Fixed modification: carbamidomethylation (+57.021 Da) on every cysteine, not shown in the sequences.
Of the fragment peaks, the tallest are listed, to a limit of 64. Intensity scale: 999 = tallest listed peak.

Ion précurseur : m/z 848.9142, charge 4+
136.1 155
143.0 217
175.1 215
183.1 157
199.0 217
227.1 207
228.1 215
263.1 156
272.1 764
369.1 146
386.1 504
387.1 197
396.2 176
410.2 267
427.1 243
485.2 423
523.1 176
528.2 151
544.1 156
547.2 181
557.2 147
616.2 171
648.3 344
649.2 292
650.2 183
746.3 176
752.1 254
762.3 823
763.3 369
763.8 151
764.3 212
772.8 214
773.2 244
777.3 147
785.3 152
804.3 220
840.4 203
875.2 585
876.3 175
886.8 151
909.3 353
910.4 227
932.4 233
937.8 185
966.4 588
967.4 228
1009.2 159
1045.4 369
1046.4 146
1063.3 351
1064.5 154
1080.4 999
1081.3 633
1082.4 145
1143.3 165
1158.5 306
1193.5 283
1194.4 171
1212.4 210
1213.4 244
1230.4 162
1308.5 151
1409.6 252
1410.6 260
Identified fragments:
175.1	y_1 +R
272.1	y_2 +P
386.1	y_3 +N
485.2	y_4 +V
648.3	y_5 +Y
762.3	y_6 +N
909.3	y_7 +F
966.4	y_8 +G
1080.4	y_9 +N
1193.5	y_10 +I
1308.5	y_11 +D
1409.6	y_12 +T
143.0	b_2 +AA
804.3	b_7
875.2	b_8 +A
1143.3	b_11 +PNG
1230.4	b_12 +S
616.2	b_12(2+)
772.8	b_15(2+) +INS
369.1	y_3-17
1212.4	b_12-18
1213.4	b_12-17
136.1	imm(Y)
763.3	y_6 isotope
876.3	b_8 isotope
910.4	y_7 isotope
967.4	y_8 isotope
1081.3	y_9 isotope
1194.4	y_10 isotope
1410.6	y_12 isotope
Candidate: AAEYMTHAPNGSINSVGGIITDINGFNYVNPR
Estimated probability: 0.99
Modified residues: none
Formula: C148H226N42O48S
Monoisotopic mass: 3391.6255 Da
Error: +0.6 ppm
Intensity explained: 60%
Bonds covered: 18 of 31
Source protein: Photosystem II CP43 reaction center protein (psbC, Q118V6)
Residues: 378-409
Precursor neutral mass: 3391.628 Da
Stretches of unproven order: E3-H7, P9-G11, I13-S15, V16-I20

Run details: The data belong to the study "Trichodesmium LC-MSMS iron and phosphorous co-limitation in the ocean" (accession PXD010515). The sample derives from Trichodesmium erythraeum IMS101. Protease used: trypsin. The instrument was Orbitrap Fusion. Low-resolution MS/MS; allow 0.5 m/z on fragment masses.